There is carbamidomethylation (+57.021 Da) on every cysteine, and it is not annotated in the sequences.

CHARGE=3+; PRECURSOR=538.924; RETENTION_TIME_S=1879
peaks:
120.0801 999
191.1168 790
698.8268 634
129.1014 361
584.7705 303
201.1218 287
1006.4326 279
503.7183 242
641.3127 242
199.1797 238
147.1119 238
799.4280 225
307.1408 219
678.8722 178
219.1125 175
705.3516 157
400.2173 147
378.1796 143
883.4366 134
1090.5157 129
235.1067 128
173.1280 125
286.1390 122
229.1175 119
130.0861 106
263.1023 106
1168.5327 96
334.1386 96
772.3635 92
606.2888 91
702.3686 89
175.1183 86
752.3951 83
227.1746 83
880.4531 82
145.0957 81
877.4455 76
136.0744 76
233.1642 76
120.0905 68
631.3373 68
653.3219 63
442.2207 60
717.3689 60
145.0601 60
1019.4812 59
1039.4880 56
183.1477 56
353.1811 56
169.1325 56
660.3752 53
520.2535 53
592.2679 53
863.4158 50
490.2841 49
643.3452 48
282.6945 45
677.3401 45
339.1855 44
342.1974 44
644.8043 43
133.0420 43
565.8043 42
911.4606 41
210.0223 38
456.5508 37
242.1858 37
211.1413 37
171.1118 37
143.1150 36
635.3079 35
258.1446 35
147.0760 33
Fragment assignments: y_1 = 147.1119, y_2 = 307.1408, y_3 = 378.1796, y_8 = 1039.4880, y_8^2 = 520.2535, y_9 = 1168.5327, y_9^2 = 584.7705, y_10^2 = 641.3127, y_11^2 = 698.8268, y_12^2 = 772.3635, b_2 = 219.1125, b_3 = 334.1386, y_1-18 = 129.1014, y_1-17 = 130.0861, a_2 = 191.1168, int(VA) = 171.1118, int(DI-28) = 201.1218, int(DI) = 229.1175, int(FD-28) = 235.1067, int(FD) = 263.1023, imm. F = 120.0801, imm. C(cam) = 133.0420, imm. Y = 136.0744
Rank 1: AFDIEENRYVACK
Estimated probability: 99%
Mods: only the fixed ones
Elemental formula: C70H107N19O23S
Theoretical neutral mass: 1613.7508 Da
Intensity explained: 56%
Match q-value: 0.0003
Species: Caenorhabditis elegans
Precursor neutral mass: 1613.750 Da

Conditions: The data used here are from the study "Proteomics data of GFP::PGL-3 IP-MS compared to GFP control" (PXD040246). The sample was prepared from Caenorhabditis elegans. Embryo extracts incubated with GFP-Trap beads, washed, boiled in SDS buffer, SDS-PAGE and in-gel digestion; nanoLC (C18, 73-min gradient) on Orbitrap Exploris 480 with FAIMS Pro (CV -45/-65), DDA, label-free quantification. Digestion enzyme: trypsin. Spectra were recorded on Orbitrap Exploris 480 using HCD fragmentation.